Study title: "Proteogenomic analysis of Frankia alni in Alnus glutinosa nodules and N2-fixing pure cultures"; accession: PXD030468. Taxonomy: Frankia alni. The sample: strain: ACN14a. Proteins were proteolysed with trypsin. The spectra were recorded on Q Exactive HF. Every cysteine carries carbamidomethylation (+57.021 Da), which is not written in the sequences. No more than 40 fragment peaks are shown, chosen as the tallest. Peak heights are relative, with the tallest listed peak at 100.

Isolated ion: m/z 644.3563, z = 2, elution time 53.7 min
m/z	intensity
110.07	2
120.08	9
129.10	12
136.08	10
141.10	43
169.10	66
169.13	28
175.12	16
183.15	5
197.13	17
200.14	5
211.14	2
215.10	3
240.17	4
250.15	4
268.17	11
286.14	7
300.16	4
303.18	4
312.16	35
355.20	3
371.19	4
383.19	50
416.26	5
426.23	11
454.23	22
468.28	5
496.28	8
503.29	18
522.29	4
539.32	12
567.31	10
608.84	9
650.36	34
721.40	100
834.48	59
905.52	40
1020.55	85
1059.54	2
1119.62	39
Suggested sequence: APVDAIAFSLQR, 99%
Mods: none | Formula: C58H94N16O17 | Share of listed intensity explained: 94% | Taxon: Frankia alni | Observed mass: 1286.698 Da | Stretches of unproven order: none
Ions assigned: 120.08 immonium F, 141.10 a2, 169.10 b2, 169.13 int PV-CO, 175.12 y1, 197.13 int PV, 215.10 int VD, 240.17 a3, 250.15 b3-H2O, 268.17 b3, 286.14 int VDA, 300.16 int DAI, 303.18 y2, 312.16 int PVD, 355.20 a4, 371.19 int DAIA, 383.19 b4, 416.26 y3, 426.23 a5, 454.23 b5, 496.28 int PVDAI, 503.29 y4, 539.32 a6, 567.31 b6, 608.84 y11(2+), 650.36 y5, 721.40 y6, 834.48 y7, 905.52 y8, 1020.55 y9, 1119.62 y10